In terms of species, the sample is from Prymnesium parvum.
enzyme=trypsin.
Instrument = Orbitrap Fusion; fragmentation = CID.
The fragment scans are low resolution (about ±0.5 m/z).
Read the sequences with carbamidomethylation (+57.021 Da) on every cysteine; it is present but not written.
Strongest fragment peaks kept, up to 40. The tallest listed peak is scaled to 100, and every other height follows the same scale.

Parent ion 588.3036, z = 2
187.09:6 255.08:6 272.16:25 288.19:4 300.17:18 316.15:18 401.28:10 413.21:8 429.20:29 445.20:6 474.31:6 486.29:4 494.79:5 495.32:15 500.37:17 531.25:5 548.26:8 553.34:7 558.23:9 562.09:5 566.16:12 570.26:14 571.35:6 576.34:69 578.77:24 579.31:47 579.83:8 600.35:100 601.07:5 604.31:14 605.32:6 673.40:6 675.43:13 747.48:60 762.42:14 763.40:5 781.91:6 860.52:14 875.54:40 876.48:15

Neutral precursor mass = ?
Neutral mass = 2 × (m/z − 1.00728) = 1174.593 Da.

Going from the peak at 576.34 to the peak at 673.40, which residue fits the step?
Peak-to-peak difference 97.06; matches proline (P), residue mass 97.05.

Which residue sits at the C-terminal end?
It is arginine (R).

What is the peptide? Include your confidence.
GEEIFPGSAIR (confidence 0.99)

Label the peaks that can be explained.
b(2) 187.09
b(3) 316.15
a(4) 401.28
b(4) 429.20
y(9)++ 495.32
a(5) 548.26
b(5)-H2O 558.23
b(5) 576.34
prec-H2O++ 579.31
y(6) 600.35
b(6) 673.40
y(7) 747.48
y(8) 860.52

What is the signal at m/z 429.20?
m/z 429.20: b(4), the first 4 residues (GEEI), charge 1+.